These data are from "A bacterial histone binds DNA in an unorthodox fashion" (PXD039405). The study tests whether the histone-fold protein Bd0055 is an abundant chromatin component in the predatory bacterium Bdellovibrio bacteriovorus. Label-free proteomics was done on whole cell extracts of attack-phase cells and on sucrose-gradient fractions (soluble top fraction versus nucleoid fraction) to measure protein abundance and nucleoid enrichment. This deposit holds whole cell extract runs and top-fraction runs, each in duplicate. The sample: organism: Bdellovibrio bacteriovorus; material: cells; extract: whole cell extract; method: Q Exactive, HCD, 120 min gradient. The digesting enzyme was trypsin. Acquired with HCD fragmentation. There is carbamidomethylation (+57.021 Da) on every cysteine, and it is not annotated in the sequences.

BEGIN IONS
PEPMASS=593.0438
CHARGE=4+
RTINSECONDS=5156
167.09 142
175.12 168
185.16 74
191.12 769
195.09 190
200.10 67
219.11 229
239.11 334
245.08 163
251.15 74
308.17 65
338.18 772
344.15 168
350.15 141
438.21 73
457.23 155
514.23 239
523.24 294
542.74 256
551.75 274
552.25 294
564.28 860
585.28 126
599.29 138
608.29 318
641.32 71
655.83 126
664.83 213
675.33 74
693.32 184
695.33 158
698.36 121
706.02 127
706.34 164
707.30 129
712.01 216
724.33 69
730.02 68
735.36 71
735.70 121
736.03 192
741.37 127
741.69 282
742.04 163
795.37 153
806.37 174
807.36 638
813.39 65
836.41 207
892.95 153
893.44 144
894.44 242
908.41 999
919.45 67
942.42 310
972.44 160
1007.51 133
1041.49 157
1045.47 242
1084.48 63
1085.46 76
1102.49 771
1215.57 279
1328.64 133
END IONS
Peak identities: 908.41 [y7] | 564.28 [y4] | 338.18 [y2] | 1102.49 [y9] | 191.12 [a2] | 807.36 [y6] | 239.11 [internal TH] | 608.29 [y10++] | 942.42 [b8] | 523.24 [y8++] | 552.25 [y9++ 13C] | 1215.57 [y10] | 551.75 [y9++] | 542.74 [y9-H2O++] | 894.44 [b16-H2O++] | 1045.47 [y8] | 514.23 [y8-H2O++] | 219.11 [b2] | 664.83 [y11++] | 836.41 [y14++] | 195.09 [internal GH] | 693.32 [y5] | 175.12 [y1] | 344.15 [internal DEV] | 245.08 [internal DE] | 1041.49 [b9] | 457.23 [internal IDEV] | 795.37 [b7-H2O] | 892.95 [y15++] | 167.09 [internal GH-CO] | 599.29 [y10-H2O++] | 1328.64 [y11] | 741.37 [y19+++] | 585.28 [b5] | 655.83 [y11-H2O++] | 698.36 [b6] | 1085.46 [y9-NH3] | 251.15 [internal HI] | 438.21 [internal AQTH] | 641.32 [y16+++] | 200.10 [internal AQ] | 813.39 [b7] | 308.17 [internal IGH] | 1084.48 [y9-H2O]
Peptide: FAQTHIDEVIIGHTNEPEYR [high, 99%]
Monoisotopic mass: 2368.1448 Da | Share of listed intensity explained: 81% | Bond coverage: 17 of 19 | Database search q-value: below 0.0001 | Order not shown by the fragments: Q3-T4, P17-E18